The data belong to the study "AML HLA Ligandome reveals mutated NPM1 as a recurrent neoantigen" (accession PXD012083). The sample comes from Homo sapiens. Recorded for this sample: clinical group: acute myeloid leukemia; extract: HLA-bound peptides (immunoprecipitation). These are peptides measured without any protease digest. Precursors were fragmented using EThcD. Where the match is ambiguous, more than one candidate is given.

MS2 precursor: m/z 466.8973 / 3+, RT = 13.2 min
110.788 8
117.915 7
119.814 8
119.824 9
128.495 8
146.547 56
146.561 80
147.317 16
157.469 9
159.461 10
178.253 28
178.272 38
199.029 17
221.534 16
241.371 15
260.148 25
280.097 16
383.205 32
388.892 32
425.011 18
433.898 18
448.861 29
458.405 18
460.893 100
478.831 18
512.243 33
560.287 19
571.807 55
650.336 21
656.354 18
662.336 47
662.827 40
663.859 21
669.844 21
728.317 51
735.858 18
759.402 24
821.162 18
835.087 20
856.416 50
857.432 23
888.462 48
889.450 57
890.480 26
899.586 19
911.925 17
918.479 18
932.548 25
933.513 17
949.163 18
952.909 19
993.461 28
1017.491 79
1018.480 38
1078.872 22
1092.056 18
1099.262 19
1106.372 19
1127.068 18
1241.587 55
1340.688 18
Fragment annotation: 560.287 y4; 260.148 z2 +TR; 759.402 z6; 888.462 z7 +E; 1017.491 z8 +E; 383.205 c3 +EVH; 512.243 c4 +E; 728.317 c6 +ES; 856.416 c7 +K; 993.461 c8 +H; 1241.587 c10 +FT; 889.450 z7+H; 460.893 p-H2O+++
Sequence: EVHEESKHFTR
Estimated probability: 99%
Explained intensity: 36%
Protein: Phosphatase and actin regulator 4 (PHACTR4, Q8IZ21)
Measured neutral mass: 1397.670 Da